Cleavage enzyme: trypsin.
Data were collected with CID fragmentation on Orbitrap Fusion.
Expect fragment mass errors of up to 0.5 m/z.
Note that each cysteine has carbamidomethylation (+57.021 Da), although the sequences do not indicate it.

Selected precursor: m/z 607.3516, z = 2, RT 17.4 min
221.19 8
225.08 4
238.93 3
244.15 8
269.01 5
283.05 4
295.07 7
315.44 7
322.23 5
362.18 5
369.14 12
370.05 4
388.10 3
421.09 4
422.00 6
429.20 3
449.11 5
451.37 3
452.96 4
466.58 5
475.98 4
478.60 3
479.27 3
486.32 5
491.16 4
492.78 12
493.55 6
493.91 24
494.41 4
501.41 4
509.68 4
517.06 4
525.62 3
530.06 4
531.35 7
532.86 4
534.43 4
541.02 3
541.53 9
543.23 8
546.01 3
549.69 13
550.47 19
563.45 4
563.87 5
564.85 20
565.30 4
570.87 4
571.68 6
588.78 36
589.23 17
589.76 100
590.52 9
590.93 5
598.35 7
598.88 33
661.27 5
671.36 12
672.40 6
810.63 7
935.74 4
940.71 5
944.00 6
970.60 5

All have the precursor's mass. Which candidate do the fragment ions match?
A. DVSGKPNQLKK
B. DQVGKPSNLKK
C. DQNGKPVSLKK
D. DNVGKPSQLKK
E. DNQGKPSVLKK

Select C (DQNGKPVSLKK).

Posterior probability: 99%
Fragment assignments:
mz,ion
244.15,b2
543.23,b5
549.69,y10^2
671.36,y6
672.40,y6 M+1
970.60,y9